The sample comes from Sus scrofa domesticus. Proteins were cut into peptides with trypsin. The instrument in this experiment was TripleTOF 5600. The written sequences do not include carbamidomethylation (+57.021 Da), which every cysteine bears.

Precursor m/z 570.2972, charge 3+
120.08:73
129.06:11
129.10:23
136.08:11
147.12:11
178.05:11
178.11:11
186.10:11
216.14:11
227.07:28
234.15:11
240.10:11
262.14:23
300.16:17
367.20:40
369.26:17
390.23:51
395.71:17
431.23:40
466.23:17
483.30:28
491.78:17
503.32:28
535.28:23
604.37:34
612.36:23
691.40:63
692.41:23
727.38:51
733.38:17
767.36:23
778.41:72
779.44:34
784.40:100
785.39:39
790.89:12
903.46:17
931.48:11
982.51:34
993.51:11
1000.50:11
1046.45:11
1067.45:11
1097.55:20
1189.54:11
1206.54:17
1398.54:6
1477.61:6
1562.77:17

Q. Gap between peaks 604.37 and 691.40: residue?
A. The gap amounts to 87.03; the matching residue is serine (S) at residue mass 87.03.

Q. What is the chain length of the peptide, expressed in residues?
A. The peptide is 15 residues long.

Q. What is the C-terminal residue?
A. K, lysine.

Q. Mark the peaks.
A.
| m/z | ion |
|---|---|
| 120.08 | b2-NH3++ |
| 129.10 | y1-H2O |
| 262.14 | y2 |
| 369.26 | b3 |
| 390.23 | y3 |
| 483.30 | b4 |
| 503.32 | y4 |
| 604.37 | y5 |
| 612.36 | b5 |
| 691.40 | y6 |
| 727.38 | b6 |
| 767.36 | b7-NH3 |
| 784.40 | b7 |
| 903.46 | a8 |
| 931.48 | b8 |
| 982.51 | y9 |
| 1000.50 | b9-H2O |
| 1097.55 | y10 |
| 1189.54 | b11-NH3 |
| 1562.77 | b14 |

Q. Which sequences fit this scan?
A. RVLNEDGFSSTIKDK
Confidence: good